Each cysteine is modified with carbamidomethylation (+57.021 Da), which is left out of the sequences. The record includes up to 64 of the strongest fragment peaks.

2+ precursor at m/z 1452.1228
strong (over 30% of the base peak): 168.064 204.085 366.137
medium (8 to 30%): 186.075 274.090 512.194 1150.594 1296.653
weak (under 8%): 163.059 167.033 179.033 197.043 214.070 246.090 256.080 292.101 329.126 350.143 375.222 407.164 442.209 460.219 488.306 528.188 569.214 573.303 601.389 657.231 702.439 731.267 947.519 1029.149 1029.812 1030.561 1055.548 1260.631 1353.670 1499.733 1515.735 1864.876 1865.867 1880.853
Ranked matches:
1. NMTLLVEK, glycosylated (about 1956 Da of glycan, composition uncertain) [fairly confident, 90%]
Peaks accounted for: 204.085 (oxonium HexNAc) | 366.137 (oxonium HexHexNAc) | 168.064 (oxonium HexNAc-2H2O) | 186.075 (oxonium HexNAc-H2O) | 1150.594 (Y1) | 512.194 (oxonium HexHexNAcFuc) | 1296.653 (Y1+Fuc) | 947.519 (Y0) | 1353.670 (Y2) | 528.188 (oxonium Hex2HexNAc) | 1499.733 (Y2+Fuc) | 329.126 (b3-H2O) | 442.209 (b4-H2O) | 488.306 (y4) | 573.303 (b5) | 375.222 (y3) | 246.090 (b2) | 460.219 (b4) | 601.389 (y5) | 1515.735 (Y3) | 702.439 (y6)

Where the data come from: Digestion was done with trypsin. The fragmentation method was HCD.